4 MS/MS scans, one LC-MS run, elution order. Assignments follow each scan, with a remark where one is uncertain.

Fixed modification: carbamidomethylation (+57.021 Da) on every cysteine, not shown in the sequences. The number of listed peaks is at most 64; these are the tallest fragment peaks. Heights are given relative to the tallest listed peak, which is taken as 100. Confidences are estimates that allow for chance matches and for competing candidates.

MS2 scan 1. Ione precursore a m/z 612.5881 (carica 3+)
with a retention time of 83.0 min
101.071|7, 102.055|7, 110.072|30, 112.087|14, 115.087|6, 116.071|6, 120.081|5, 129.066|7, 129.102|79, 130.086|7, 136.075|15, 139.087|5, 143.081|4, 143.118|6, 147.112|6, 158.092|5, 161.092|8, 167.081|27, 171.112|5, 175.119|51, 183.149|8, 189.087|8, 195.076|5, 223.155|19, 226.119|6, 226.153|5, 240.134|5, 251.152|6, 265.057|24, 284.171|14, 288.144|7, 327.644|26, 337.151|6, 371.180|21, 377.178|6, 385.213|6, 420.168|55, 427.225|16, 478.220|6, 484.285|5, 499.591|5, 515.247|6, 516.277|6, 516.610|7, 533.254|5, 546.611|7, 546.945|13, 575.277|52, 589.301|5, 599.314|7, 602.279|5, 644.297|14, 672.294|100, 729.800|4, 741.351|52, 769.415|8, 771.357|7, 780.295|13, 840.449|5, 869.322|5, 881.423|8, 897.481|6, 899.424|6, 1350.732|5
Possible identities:
1. TSSKESS[Phospho]PIPS[Phospho]PTSDR, 0.80
2. TSSKES[Phospho]SPIPS[Phospho]PTSDR, 0.15
The doubt is over which residue is modified.
Organism: Homo sapiens | Measured neutral mass: 1834.742 Da
Marked peaks, taking the likeliest candidate: [(175.119, "y1 +R"), (377.178, "y3 +SD"), (478.220, "y4 +T"), (575.277, "y5 +P"), (288.144, "y5++"), (420.168, "y7++ +PS[Phospho]"), (189.087, "b2 +TS"), (533.254, "b5 +SKE"), (158.092, "y1-NH3"), (644.297, "y6-H3PO4"), (741.351, "y7-H3PO4"), (371.180, "y7-H3PO4++"), (515.247, "b5-H2O"), (602.279, "b6-H2O"), (161.092, "a2"), (102.055, "imm. E"), (112.087, "imm. R-NH3")]

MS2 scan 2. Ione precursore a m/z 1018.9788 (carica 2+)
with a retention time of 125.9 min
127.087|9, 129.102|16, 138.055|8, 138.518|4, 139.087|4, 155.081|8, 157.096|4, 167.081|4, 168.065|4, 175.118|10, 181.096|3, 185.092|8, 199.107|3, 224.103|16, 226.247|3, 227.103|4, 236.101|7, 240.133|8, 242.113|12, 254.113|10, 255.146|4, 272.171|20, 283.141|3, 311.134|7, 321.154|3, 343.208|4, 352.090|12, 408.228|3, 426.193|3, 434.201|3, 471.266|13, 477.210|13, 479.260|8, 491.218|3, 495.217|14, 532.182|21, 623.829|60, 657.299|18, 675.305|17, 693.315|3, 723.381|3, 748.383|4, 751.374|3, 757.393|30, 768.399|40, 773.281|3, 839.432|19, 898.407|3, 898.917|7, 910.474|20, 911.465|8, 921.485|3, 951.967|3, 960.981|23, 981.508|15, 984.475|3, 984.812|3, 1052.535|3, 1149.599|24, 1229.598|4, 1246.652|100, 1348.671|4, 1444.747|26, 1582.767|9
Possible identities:
1. GPSPSS[Phospho]PTPPAAAAPAEQAPR, 0.98
Modifications: phosphorylation on S6 | Monoisotopic mass: 2035.9364 Da | Organism: Homo sapiens | Measured neutral mass: 2035.943 Da
Marked peaks: [(175.118, "y1 +R"), (272.171, "y2 +P"), (343.208, "y3 +A"), (471.266, "y4 +Q"), (768.399, "y7 +PAE"), (839.432, "y8 +A"), (910.474, "y9 +A"), (981.508, "y10 +A"), (1149.599, "y12 +PA"), (1246.652, "y13 +P"), (623.829, "y13++"), (1444.747, "y15 +PT"), (155.081, "b2 +GP"), (242.113, "b3 +S"), (426.193, "b5 +PS"), (255.146, "y2-NH3"), (751.374, "y7-NH3"), (757.393, "y16-H3PO4++"), (224.103, "b3-H2O"), (321.154, "b4-H2O"), (495.217, "b6-H3PO4"), (693.315, "b8-H3PO4"), (773.281, "b8-H2O"), (127.087, "a2"), (157.096, "int. PS-CO"), (167.081, "int. PS-H2O"), (181.096, "int. PT-H2O"), (185.092, "int. PS"), (199.107, "int. PT"), (240.133, "int. PAA"), (352.090, "int. PSS[Phospho]"), (479.260, "int. PPAAAA")]

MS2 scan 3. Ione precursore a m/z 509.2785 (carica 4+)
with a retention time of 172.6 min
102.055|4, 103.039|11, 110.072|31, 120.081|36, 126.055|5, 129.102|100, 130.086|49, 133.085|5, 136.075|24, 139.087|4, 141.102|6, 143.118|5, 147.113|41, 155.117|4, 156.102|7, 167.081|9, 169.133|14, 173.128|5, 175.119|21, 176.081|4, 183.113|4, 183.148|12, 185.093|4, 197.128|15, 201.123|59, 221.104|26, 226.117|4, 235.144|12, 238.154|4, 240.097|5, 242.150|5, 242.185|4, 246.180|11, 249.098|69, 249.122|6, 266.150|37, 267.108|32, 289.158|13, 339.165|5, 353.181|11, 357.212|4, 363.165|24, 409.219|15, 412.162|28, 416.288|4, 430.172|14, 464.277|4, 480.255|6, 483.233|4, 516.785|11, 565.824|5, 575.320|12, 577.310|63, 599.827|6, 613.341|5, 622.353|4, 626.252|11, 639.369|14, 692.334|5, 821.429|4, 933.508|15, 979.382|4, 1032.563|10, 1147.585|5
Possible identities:
1. EHYVDLKDRPFFAGLVK, 0.95
Modifications: none | Monoisotopic mass: 2033.0734 Da | Measured neutral mass: 2033.085 Da
Marked peaks: [(147.113, "y1 +K"), (246.180, "y2 +V"), (416.288, "y4 +GL"), (575.320, "y10++"), (639.369, "y11++ +K"), (464.277, "y12+++ +L"), (267.108, "b2 +EH"), (430.172, "b3 +Y"), (129.102, "y1-H2O"), (130.086, "y1-NH3"), (249.098, "b2-H2O"), (412.162, "b3-H2O"), (626.252, "b5-H2O"), (692.334, "b11-NH3++"), (102.055, "a1"), (242.150, "int. AGL"), (357.212, "int. DLK"), (110.072, "imm. H"), (120.081, "imm. F"), (136.075, "imm. Y")]

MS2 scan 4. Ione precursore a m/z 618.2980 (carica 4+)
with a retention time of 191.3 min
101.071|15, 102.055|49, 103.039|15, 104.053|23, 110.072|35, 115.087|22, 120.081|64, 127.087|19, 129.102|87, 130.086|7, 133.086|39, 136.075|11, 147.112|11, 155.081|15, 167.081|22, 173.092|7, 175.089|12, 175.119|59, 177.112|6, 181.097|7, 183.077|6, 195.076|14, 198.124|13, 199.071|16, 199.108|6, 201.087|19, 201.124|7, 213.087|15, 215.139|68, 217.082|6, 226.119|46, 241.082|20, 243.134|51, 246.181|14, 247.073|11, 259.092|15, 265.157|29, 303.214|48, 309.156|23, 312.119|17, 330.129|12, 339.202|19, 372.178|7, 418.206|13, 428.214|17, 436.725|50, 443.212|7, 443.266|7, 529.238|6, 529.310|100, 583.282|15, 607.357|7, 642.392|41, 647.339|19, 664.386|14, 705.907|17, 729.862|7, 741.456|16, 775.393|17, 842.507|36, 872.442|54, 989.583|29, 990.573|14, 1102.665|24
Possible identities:
1. IEEAMDGSET[Phospho]PQLFTVLPEKR, 0.95
Modifications: phosphorylation on T10 | Monoisotopic mass: 2469.1499 Da | Organism: Homo sapiens | Measured neutral mass: 2469.163 Da
Marked peaks: [(175.119, "y1 +R"), (303.214, "y2 +K"), (529.310, "y4 +PE"), (265.157, "y4++"), (642.392, "y5 +L"), (741.456, "y6 +V"), (842.507, "y7 +T"), (989.583, "y8 +F"), (1102.665, "y9 +L"), (664.386, "y11++ +PQ"), (443.266, "y11+++"), (243.134, "b2 +IE"), (372.178, "b3 +E"), (443.212, "b4 +A"), (607.357, "y10-NH3++"), (705.907, "y12-H3PO4++"), (215.139, "a2"), (173.092, "int. EA-CO"), (183.077, "int. EA-H2O"), (198.124, "int. PQ-CO"), (199.071, "int. SE-H2O"), (201.087, "int. EA"), (201.124, "int. TV"), (217.082, "int. SE"), (226.119, "int. PQ"), (241.082, "int. EE-H2O"), (247.073, "int. MD"), (259.092, "int. EE"), (312.119, "int. EEA-H2O"), (330.129, "int. EEA"), (339.202, "int. PQL"), (101.071, "imm. Q"), (102.055, "imm. E"), (104.053, "imm. M"), (120.081, "imm. F")]

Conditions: The material is from Homo sapiens. Sample details: health: multiple myeloma; strain: AMO-1; extract: phosphopeptide enrichment (Fe3+-IMAC). Digest: trypsin. How were the spectra acquired? On Q Exactive Plus, using HCD.